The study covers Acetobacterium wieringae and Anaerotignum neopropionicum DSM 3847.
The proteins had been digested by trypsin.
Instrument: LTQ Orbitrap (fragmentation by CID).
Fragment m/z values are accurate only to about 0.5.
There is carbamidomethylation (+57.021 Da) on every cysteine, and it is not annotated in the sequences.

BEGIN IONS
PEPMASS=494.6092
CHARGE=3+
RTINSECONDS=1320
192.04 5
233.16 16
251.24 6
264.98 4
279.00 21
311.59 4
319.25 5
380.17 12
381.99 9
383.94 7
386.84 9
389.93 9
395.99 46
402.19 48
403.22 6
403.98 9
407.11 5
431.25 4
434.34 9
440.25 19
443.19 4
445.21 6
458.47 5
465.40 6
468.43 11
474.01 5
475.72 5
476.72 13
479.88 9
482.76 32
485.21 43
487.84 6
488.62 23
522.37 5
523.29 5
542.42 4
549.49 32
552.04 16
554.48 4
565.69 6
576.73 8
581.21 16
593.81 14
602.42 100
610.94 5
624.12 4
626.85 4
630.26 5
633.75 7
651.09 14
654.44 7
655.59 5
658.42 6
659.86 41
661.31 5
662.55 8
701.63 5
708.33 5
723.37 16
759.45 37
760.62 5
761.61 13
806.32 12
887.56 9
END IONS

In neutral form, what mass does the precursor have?
M = (m/z − 1.00728) × 3 = 1480.806 Da.

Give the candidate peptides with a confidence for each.
YDTSKKPLFQVR
Probability: 99%

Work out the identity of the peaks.
y3: 402.19
y4: 549.49
y6: 759.45
y7: 887.56
y9(2+): 552.04
y10(2+): 602.42
y11(2+): 659.86
y11(3+): 440.25
b2: 279.00
b3: 380.17
b6: 723.37
b11(2+): 654.44
y11-H2O(2+): 651.09
parent-H2O(3+): 488.62
y3 isotope: 403.22
y6 isotope: 760.62

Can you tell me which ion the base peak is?
Peak m/z 602.42 -> y10(2+): the last 10 residues (TSKKPLFQVR), charge 2+.

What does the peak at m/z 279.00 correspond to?
m/z: 279.00 | Ion: b2 | Description: the first 2 residues (YD), charge 1+